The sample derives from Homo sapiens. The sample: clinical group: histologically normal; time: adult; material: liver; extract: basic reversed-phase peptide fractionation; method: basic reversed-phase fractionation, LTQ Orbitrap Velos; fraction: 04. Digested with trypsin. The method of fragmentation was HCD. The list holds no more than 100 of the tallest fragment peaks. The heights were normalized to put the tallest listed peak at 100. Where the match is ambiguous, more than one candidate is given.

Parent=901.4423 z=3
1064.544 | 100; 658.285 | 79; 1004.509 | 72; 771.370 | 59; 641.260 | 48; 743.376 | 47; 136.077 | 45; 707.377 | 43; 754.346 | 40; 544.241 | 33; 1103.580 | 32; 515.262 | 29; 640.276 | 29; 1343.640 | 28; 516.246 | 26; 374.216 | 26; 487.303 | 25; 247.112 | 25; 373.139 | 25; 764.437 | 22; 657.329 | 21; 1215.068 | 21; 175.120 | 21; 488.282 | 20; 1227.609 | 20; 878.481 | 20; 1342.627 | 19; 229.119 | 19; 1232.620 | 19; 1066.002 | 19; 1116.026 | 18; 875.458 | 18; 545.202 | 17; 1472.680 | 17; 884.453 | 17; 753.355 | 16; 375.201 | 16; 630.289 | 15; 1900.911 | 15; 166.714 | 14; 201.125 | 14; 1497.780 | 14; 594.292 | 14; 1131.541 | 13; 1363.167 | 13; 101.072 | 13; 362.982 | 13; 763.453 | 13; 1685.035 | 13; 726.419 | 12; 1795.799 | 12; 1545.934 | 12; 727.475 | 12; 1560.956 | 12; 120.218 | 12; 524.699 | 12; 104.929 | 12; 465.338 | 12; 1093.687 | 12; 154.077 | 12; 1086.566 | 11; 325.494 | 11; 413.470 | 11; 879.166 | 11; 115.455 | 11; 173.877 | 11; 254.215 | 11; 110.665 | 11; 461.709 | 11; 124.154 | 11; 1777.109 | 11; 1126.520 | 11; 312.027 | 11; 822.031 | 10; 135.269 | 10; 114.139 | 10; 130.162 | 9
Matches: {"DILDHLPAEVQEDYGQ(+0.98)DYILAQR": "98%"}
Calculated mass: 2701.2871 Da; Precursor error: +6.6 ppm; Backbone bonds with an ion: 14 of 22; Order not shown by the fragments: D1-I2, L3-H5, P7-A8, Q11-E12, G15-Q16, Y18-I19, A21-Q22
Matched peaks: 101.072 is imm(Q) | 136.077 is imm(Y) | 175.120 is y(1)+ | 201.125 is a(2)+ | 229.119 is b(2)+ | 373.139 is QED internal | 374.216 is y(3)+ | 487.303 is y(4)+ | 594.292 is b(5)+ | 707.377 is b(6)+ | 763.453 is y(6)+ | 875.458 is b(8)+ | 878.481 is y(7)+ | 1004.509 is b(9)+ | 1064.544 is y(9)+ | 1103.580 is b(10)+ | 1227.609 is y(10)+ | 1342.627 is y(11)+ | 1343.640 is y(11)+ M+1